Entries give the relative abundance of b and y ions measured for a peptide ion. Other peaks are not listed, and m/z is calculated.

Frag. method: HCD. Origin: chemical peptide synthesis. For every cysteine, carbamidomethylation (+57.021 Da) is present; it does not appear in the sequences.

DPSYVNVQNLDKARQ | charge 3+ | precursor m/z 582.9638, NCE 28
147.076	20	y1
213.087	200	b2
251.658	20	y4(2+)
300.119	210	b3
303.178	20	y2
365.714	20	y6(2+)
374.215	40	y3
422.735	30	y7(2+)
463.182	60	b4
486.765	90	y8(2+)
502.310	70	y4
536.299	140	y9(2+)
562.251	50	b5
593.320	679	y10(2+)
617.337	100	y5
642.855	999	y11(2+)
676.294	40	b6
724.386	509	y12(2+)
730.421	40	y6
767.902	729	y13(2+)
775.362	20	b7
816.429	50	y14(2+)
844.464	110	y7
972.522	80	y8
1071.591	30	y9
1185.633	30	y10

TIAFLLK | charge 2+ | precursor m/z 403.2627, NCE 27
147.113	51	y1
215.139	179	b2
260.197	154	y2
286.176	26	b3
352.739	13	y6(2+)
373.281	77	y3
520.349	90	y4
591.386	999	y5
704.471	77	y6

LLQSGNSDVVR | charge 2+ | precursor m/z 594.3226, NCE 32
175.119	150	y1
227.175	260	b2
274.187	100	y2
355.234	100	b3
373.256	160	y3
442.266	20	b4
481.239	110	y9(2+)
488.283	90	y4
537.781	40	y10(2+)
575.315	160	y5
689.358	90	y6
746.379	370	y7
815.389	40	b8
833.411	999	y8
961.470	599	y9
1074.554	40	y10

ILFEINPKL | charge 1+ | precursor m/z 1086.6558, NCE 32
227.175	569	b2
260.197	320	y2
357.250	809	y3
374.244	460	b3
471.293	480	y4
503.286	999	b4
584.377	160	y5
616.370	190	b5
713.419	70	y6
730.413	110	b6
860.488	130	y7
973.572	80	y8

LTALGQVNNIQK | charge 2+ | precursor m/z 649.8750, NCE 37
147.113	184	y1
215.139	367	b2
275.171	285	y2
286.176	285	b3
388.255	184	y3
502.298	285	y4
616.341	571	y5
715.410	449	y6
843.468	122	y7
900.490	999	y8
1013.574	224	y9
1084.611	184	y10
1185.659	41	y11

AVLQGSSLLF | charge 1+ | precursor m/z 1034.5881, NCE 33
171.113	958	b2
279.170	408	y2
284.197	999	b3
412.255	795	b4
469.277	673	b5
556.309	387	b6
643.341	632	b7
756.425	530	b8
869.509	204	b9

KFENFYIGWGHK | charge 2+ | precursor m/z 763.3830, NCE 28
147.113	449	y1
276.171	362	b2
284.172	290	y2
341.193	565	y3
584.294	927	y5
690.330	420	b11(2+)
697.378	565	y6
699.336	999	y11(2+)
829.388	290	b6
860.441	796	y7
942.472	347	b7
1007.510	391	y8
1121.553	709	y9
1242.594	188	b10
1250.595	753	y10
1379.653	217	b11
1397.664	652	y11

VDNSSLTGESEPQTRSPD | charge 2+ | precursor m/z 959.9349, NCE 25
215.103	30	b2
231.098	260	y2
318.130	100	y3
329.146	70	b3
416.178	70	b4
474.231	140	y4
503.210	50	b5
575.278	150	y5
616.294	100	b6
703.337	30	y6
708.834	10	y13(2+)
717.341	70	b7
774.363	20	b8
795.866	20	y15(2+)
800.390	999	y7
844.890	80	b16(2+)
852.887	30	y16(2+)
893.416	20	b17(2+)
903.405	90	b9
929.432	160	y8
990.437	30	b10
1016.464	330	y9
1119.480	100	b11
1145.507	100	y10
1202.528	430	y11
1303.576	400	y12
1344.591	10	b13
1416.660	110	y13
1503.692	60	y14
1590.724	20	y15
1601.740	30	b15
1688.772	60	b16

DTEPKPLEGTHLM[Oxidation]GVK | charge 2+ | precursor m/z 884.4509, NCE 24
217.082	40	b2
303.203	40	y3
450.238	50	y4
563.322	20	y5
571.272	30	b5
599.318	130	y11(2+)
700.381	30	y6
711.892	999	y13(2+)
733.353	60	b13(2+)
761.864	50	b14(2+)
776.414	40	y14(2+)
811.398	340	b15(2+)
826.937	549	y15(2+)
858.450	90	y8
910.452	50	b8
987.493	60	y9
1197.630	589	y11
1205.580	20	b11
1318.664	30	b12
1422.777	50	y13

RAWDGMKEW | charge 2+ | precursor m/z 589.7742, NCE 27
205.097	137	y1
334.140	59	y2
414.225	20	b3
423.208	20	b7(2+)
462.235	98	y3
487.729	999	b8(2+)
529.252	294	b4
586.273	78	b5
650.297	98	y5
717.314	529	b6
845.409	568	b7
974.451	176	b8